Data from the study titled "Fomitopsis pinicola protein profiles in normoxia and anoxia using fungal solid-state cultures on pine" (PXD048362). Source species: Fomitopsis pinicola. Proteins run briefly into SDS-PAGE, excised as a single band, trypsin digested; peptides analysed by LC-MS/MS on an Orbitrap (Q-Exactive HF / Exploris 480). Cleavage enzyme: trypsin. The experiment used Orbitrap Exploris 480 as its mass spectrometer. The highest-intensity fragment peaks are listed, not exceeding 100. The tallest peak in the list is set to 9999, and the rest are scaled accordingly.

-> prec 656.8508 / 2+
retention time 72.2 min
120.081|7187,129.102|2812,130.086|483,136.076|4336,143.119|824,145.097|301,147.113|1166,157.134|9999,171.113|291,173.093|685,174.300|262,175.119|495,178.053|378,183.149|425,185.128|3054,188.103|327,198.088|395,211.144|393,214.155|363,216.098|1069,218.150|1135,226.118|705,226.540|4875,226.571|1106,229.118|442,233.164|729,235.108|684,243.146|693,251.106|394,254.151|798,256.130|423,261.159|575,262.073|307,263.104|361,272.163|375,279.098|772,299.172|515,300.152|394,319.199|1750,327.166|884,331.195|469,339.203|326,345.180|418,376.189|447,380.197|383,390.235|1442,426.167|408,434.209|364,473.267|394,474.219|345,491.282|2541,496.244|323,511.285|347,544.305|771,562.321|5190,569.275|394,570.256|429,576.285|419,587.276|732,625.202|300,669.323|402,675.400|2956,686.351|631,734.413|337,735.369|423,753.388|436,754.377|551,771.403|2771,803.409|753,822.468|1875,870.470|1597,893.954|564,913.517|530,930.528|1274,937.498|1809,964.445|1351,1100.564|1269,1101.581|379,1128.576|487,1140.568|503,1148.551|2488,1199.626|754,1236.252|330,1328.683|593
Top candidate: AIDPLNIMNPSK
How sure: confident, 99%
PTMs: none
Chemical formula: C57H97N15O18S
Calculated mass: 1311.6857 Da
Backbone bonds with an ion: 7 of 11
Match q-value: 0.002
Stretches of unproven order: A1-I2, P4-L5, M8-N9, P10-S11
Peaks accounted for: y1+ +K 147.113, y3+ +PS 331.195, y5+ +MN 576.285, y6++ +I 345.180, y7+ +N 803.409, y10+ +DPL 1128.576, b2+ +AI 185.128, b3+ +D 300.152, y1-H2O+ 129.102, y1-NH3+ 130.086, a2+ 157.134, a3+ 272.163
Probably mixed in: AINTNKEVYDFLATATAK, charge 3, m/z 657.35; its peaks: y2+ 218.150, b3+ 299.172, y3+ 319.199, y4+ 390.235, y5+ 491.282, y6+ 562.321, y7+ 675.400, b7+ 771.403, y8+ 822.468, b8+ 870.470, y9+ 937.498, y10+ 1100.564, b10+ 1148.551, y11+ 1199.626